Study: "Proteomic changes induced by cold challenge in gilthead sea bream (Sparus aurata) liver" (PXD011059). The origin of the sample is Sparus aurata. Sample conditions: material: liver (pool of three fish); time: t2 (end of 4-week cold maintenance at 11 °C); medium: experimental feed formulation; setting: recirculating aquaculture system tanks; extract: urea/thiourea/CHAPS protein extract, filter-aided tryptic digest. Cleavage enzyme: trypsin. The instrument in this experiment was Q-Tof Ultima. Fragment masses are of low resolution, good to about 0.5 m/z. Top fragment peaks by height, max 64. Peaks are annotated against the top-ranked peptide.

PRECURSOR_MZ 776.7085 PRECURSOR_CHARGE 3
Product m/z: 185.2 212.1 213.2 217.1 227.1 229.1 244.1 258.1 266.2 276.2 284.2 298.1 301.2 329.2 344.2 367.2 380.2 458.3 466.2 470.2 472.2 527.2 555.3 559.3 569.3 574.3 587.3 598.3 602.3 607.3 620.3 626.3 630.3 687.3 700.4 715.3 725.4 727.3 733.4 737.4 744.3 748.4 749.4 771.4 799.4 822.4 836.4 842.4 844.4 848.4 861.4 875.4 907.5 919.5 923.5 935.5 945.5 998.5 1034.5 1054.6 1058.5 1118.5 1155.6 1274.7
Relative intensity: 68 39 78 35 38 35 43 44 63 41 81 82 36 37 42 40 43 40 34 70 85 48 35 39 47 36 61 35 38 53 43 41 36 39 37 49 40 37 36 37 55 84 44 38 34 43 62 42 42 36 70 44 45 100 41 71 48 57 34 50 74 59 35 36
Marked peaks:
m/z 472.2: y4
m/z 748.4: y6
m/z 861.4: y7
m/z 998.5: y8
m/z 1274.7: y10
m/z 1058.5: y18^2
m/z 213.2: b2
m/z 470.2: b9^2
m/z 1054.6: b10
m/z 185.2: a2
m/z 266.2: y2-18 or b3-18
m/z 284.2: y2 or b3
m/z 749.4: y6 isotope
Interpretation: IVATGVC[Carbamidomethyl]HTDLYHLFEGMHK - 90%
Modified residues: carbamidomethylation on C7 | Monoisotopic mass: 2327.1191 Da | Explained intensity: 28% | Species: Sparus aurata | Precursor neutral mass: 2327.104 Da